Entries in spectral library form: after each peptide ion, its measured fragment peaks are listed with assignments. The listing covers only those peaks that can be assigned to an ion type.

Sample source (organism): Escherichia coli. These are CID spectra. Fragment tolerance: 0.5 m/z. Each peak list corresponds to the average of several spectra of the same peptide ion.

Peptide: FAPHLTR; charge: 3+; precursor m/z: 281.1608
<pre>
191.20 (10) a2
219.00 (15) b2
227.20 (4) b4 2+
263.70 (8) y4 2+
303.20 (4) y5-H2O 2+
312.30 (100) y5 2+
347.80 (15) y6 2+
389.30 (4) y3
</pre>
Match confidence: 0.99

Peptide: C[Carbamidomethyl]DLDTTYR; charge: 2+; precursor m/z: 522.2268
<pre>
258.20 (5) b2-H2O
276.10 (37) b2
338.30 (14) y2
389.20 (37) b3
390.30 (8) b3 13C
439.20 (16) y3
440.30 (7) y3 13C
486.10 (18) b4-H2O
540.30 (62) y4
541.20 (17) y4 13C
588.20 (4) b5-NH3
637.30 (13) y5-H2O
655.30 (100) y5
656.30 (32) y5 13C
688.30 (5) b6-H2O
750.40 (7) y6-H2O
768.40 (62) y6
769.40 (24) y6 13C
883.40 (7) y7
884.50 (5) y7 13C
</pre>
Match confidence: 0.99

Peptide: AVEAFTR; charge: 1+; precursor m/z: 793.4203
<pre>
406.20 (9) y3-NH3
494.30 (100) y4
495.30 (15) y4 13C
775.30 (23) prec-H2O
776.40 (35) prec-NH3
</pre>
Match confidence: 0.99